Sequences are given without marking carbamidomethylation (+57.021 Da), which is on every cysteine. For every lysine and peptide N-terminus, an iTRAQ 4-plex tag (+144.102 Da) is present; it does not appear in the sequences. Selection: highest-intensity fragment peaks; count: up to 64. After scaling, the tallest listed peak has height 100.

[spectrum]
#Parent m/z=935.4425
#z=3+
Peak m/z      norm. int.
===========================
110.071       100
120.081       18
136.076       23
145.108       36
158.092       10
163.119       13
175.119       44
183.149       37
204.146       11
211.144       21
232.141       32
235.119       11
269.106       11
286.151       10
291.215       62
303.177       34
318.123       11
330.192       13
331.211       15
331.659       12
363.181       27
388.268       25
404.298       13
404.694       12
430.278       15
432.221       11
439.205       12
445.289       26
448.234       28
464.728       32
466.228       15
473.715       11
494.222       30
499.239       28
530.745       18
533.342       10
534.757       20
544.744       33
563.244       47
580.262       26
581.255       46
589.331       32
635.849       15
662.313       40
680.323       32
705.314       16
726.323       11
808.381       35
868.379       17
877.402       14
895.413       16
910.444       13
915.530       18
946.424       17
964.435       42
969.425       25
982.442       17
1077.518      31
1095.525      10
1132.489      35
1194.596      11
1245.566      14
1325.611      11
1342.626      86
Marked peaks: 175.119 -> y1 | 303.177 -> y2 | 432.221 -> y3 | 705.314 -> y6 | 868.379 -> y7 | 969.425 -> y8 | 1132.489 -> y9 | 1245.566 -> y10 | 1342.626 -> y11 | 232.141 -> b1 | 363.181 -> b2 | 494.222 -> b3 | 581.255 -> b4 | 680.323 -> b5 | 808.381 -> b6 | 895.413 -> b7 | 982.442 -> b8 | 1095.525 -> b9 | 1194.596 -> b10 | 158.092 -> y1-NH3 | 286.151 -> y2-NH3 | 1325.611 -> y11-NH3 | 563.244 -> b4-H2O | 662.313 -> b5-H2O | 877.402 -> b7-H2O | 964.435 -> b8-H2O | 1077.518 -> b9-H2O | 204.146 -> a1 | 466.228 -> a3 | 183.149 -> PI-CO internal | 211.144 -> PI internal | 235.119 -> HP internal | 269.106 -> MH internal | 110.071 -> imm H | 136.076 -> imm Y | 145.108 -> whole tag
Possible sequences:
1) SMMSVQSSLVMHPIYTYGSEEQR (99%)
Modified residues: only the fixed ones | Chemical formula: C117[13C]3H190N31[15N]O39S3 | Theoretical neutral mass: 2803.3101 Da | Matched intensity: 64% | Source protein: Glutaryl-CoA dehydrogenase, mitochondrial (Gcdh, Q60759) | Position in protein: 139-161 | Neutral mass: 2803.306 Da | Order taken from the database: M11-H12, G18-E20

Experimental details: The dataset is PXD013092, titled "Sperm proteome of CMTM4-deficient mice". The sample material stems from Mus musculus. Conditions of this sample: material: sperm; itraq mix: Cmtm4 knockout and wild type. The proteins underwent trypsin digestion. Mass spectrometer: Q Exactive.